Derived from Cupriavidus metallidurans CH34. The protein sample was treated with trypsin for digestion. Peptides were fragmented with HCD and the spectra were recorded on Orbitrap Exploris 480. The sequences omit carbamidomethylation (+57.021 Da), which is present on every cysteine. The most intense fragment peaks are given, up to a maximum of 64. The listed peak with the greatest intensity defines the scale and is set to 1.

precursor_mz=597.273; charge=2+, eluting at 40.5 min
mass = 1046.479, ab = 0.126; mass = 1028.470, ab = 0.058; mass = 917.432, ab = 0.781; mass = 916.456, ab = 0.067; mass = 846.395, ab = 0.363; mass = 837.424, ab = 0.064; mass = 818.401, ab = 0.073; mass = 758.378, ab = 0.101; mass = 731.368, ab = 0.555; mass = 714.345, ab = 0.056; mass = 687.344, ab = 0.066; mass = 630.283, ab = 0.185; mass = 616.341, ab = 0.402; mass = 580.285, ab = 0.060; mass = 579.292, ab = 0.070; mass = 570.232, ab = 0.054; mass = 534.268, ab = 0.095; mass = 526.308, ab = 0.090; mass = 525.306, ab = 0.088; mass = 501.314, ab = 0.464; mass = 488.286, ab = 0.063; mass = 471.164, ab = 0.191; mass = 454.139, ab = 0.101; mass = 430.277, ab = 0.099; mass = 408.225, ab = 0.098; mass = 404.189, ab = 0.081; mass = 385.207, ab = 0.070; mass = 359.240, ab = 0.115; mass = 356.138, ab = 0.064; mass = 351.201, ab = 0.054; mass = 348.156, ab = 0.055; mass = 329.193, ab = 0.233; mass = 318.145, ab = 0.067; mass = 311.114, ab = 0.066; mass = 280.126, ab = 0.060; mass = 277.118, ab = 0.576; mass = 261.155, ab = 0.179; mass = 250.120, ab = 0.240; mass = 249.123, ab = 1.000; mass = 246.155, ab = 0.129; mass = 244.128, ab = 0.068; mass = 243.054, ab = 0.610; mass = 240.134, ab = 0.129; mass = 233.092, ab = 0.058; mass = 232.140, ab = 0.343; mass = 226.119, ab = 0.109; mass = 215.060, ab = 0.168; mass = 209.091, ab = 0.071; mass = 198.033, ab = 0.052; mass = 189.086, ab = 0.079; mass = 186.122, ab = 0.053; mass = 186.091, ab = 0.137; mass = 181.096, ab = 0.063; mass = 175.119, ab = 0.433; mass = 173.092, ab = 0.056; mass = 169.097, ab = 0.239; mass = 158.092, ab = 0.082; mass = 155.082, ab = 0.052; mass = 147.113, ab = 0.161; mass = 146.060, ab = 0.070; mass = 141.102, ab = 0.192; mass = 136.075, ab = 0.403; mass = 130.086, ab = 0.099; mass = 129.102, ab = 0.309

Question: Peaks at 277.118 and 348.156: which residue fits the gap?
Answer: gap=71.038; residue=alanine (A); residue mass=71.037

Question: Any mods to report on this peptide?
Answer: Yes. What should be reported: deamidation on N5.

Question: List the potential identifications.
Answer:
- FEADN[+0.9840]DAALAR (99%)

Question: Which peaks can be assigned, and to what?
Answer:
175.12 y1+
246.16 y2+
359.24 y3+
430.28 y4+
501.31 y5+
616.34 y6+
731.37 y7+
846.40 y8+
917.43 y9+
1046.48 y10+
277.12 b2+
348.16 b3+
158.09 y1-NH3+
714.35 y7-NH3+
1028.47 y10-H2O+
249.12 a2+

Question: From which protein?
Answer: Phosphomannomutase (cpsG, Q1LJT7), residues 431 to 441.